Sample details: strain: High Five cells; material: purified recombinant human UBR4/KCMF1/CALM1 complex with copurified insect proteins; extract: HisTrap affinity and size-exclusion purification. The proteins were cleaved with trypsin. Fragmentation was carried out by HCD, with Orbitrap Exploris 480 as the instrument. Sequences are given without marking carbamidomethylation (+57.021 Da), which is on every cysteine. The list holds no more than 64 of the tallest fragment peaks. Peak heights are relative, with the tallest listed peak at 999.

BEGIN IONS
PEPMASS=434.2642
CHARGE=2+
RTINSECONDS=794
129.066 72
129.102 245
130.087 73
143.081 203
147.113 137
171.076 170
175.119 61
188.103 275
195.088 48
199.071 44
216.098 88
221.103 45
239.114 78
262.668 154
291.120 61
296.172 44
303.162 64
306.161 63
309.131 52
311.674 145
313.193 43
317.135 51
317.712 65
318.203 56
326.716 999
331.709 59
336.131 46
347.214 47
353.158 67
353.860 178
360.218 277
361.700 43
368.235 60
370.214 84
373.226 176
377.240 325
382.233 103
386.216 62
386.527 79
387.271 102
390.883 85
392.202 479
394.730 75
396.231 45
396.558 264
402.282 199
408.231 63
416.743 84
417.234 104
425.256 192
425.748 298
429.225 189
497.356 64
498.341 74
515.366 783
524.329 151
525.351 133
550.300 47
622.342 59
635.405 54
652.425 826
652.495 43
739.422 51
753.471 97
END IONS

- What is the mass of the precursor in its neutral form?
  First m/z − 1.00728, then × 2: 866.514 Da.

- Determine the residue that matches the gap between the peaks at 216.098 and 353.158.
  The step is 137.060; histidine (H) has residue mass 137.059 and matches it.

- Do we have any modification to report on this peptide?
  The answer is no.

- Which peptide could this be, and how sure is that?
  1) NTHLRVK: 90%

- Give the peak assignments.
  147.113 is y1, 402.282 is y3, 515.366 is y4, 652.425 is y5, 326.716 is y5++, 753.471 is y6, 377.240 is y6++, 216.098 is b2, 353.158 is b3, 622.342 is b5, 311.674 is b5++, 129.102 is y1-H2O, 130.087 is y1-NH3, 497.356 is y4-H2O, 498.341 is y4-NH3, 318.203 is y5-NH3++, 368.235 is y6-H2O++, 199.071 is b2-NH3, 336.131 is b3-NH3, 303.162 is b5-NH3++, 188.103 is a2, 425.256 is p-H2O++, 425.748 is p-NH3++, 221.103 is int TH-H2O, 239.114 is int TH

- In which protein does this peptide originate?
  Zinc finger protein Xfin-like (LOC113504581, A0A7E5WRG6), residues 906 to 912.

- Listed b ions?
  b2, b3 and b5.

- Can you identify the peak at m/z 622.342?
  Peak m/z 622.342 -> b5: the first 5 residues (NTHLR), charge 1+.